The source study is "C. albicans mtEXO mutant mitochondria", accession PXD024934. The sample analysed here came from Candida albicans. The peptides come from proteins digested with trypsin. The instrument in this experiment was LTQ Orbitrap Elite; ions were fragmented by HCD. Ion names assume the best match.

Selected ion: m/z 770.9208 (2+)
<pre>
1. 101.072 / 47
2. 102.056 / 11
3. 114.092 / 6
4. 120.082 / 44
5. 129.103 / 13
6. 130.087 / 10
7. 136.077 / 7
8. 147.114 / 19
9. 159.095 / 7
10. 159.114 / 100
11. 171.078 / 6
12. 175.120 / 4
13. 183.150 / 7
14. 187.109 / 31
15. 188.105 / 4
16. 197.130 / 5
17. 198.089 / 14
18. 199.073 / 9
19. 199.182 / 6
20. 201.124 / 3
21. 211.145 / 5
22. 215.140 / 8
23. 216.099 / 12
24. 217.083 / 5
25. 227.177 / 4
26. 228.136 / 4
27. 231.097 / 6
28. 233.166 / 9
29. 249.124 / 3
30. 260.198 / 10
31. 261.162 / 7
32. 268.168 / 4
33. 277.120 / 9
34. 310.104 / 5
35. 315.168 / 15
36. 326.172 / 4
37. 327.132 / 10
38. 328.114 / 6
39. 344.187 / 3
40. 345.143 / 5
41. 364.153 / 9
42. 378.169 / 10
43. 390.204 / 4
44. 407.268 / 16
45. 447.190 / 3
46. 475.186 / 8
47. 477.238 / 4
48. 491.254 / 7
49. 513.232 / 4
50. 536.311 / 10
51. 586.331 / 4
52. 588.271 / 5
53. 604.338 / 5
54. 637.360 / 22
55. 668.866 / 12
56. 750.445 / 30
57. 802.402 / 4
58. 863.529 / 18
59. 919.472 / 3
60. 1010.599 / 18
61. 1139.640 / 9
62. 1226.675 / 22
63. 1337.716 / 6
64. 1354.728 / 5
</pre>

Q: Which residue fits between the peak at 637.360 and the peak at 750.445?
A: Observed difference: 113.085. Matching residue: leucine or isoleucine (L/I). Residue mass: 113.084.

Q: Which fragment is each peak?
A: y1 +K 147.114 | y2 +L 260.198 | y3 +F 407.268 | y4 +E 536.311 | y5 +T 637.360 | y6 +L 750.445 | y7 +I 863.529 | y8 +F 1010.599 | y9 +E 1139.640 | y10 +S 1226.675 | y11 +Q 1354.728 | b2 +SV 187.109 | b3 +Q 315.168 | y1-H2O 129.103 | y1-NH3 130.087 | y11-NH3 1337.716 | y11-H2O++ 668.866 | b5-H2O 513.232 | a2 159.114 | internal-QS-CO 188.105 | internal-LT-H2O 197.130 | internal-QS-H2O 198.089 | internal-SE-H2O 199.073 | internal-IL-CO 199.182 | internal-LT 215.140 | internal-QS 216.099 | internal-SE 217.083 | internal-IL 227.177 | internal-VQ 228.136 | internal-TE 231.097 | internal-FI-CO 233.166 | internal-EF-CO 249.124 | internal-FI 261.162 | internal-EF 277.120 | internal-LTE-H2O 326.172 | internal-QSE-H2O 327.132 | internal-LTE 344.187 | internal-QSE 345.143 | internal-SEF 364.153 | internal-TEF 378.169 | internal-EFI 390.204 | internal-SEFI 477.238 | internal-LTEF 491.254 | imm Q 101.072 | imm E 102.056 | imm F 120.082

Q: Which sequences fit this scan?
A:
- SVQSEFILTEFLK (99%)

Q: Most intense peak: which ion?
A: For m/z 159.114, the assignment is a2: the first 2 residues (SV), charge 1+, minus CO.